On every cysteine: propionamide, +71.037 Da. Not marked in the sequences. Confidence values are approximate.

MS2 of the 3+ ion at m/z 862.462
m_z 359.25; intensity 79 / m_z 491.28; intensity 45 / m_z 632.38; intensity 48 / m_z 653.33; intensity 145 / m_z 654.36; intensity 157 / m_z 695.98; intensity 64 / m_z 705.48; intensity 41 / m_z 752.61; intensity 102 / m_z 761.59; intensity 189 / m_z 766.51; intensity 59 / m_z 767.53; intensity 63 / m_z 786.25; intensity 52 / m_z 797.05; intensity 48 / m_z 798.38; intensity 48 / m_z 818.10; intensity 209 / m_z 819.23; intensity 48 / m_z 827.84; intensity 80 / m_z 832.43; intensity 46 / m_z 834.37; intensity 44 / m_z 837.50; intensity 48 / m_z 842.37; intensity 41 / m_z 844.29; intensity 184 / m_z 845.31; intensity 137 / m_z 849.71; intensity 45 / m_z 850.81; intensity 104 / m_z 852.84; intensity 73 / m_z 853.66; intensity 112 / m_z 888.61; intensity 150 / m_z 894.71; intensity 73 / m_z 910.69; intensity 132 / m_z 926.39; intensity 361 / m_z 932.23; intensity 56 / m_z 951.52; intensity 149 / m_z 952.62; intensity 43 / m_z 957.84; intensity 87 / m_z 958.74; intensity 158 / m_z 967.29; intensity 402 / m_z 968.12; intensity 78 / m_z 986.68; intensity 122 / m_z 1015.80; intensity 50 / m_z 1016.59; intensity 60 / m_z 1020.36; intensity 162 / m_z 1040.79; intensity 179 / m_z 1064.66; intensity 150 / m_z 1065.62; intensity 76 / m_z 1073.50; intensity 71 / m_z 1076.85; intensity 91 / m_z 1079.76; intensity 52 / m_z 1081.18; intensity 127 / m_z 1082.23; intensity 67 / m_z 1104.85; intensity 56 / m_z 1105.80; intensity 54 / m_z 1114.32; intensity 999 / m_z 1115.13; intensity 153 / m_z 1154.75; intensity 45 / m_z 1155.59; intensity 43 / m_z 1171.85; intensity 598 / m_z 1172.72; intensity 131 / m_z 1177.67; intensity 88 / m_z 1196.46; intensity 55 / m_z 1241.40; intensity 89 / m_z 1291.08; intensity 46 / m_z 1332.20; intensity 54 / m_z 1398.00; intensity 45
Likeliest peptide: LRPGEPPTVESASSLLNALFFDPK
Certainty: 0.99
Modifications: none; Calculated monoisotopic mass: 2584.3537 Da; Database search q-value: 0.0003; Protein match: DNA-directed RNA polymerase subunit beta (rpoB, Q18CF1); Precursor neutral mass: 2584.364 Da; Order taken from the database: L1-E10, S11-S14, P23-K24
Explained peaks: y3 (359.25), b6-H2O (632.38), y5 (653.33), b15-H2O 2+ (752.61), b15 2+ (761.59), y6 (766.51), b16 2+ (818.10), y7 (837.50), b18 2+ (910.69), y8 (951.52), y8 M+1 (952.62), b19 2+ (967.29), b20 2+ (1040.79), y9 (1064.66), y9 M+1 (1065.62), b10 (1076.85), b21 2+ (1114.32), b22 2+ (1171.85), y10 (1177.67)

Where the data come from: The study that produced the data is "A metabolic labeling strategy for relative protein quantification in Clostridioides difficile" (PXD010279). The biological material was derived from Clostridioides difficile 630. The study establishes 15N metabolic labeling for relative protein quantification in Clostridioides difficile 630Δerm. Cytosolic proteomes of cells grown in complex medium (BHI) and two minimal media (CDMM, CDCM), harvested in late exponential and early stationary phase in biological triplicates, were spiked with a 15N-labelled heavy standard and compared with label-free quantification (NSAF, LFQ). Conditions of this sample: strain: 630Δerm; material: cells; extract: cytosolic protein fraction; medium: brain heart infusion (BHI) complex medium; time: late exponential phase; internal standard: 15N-labelled cells grown on 15N-CDCM. Peptides were produced with trypsin as the protease. The spectra come from LTQ Orbitrap Velos, and fragmentation was by CID. Low-resolution MS/MS; allow 0.5 m/z on fragment masses.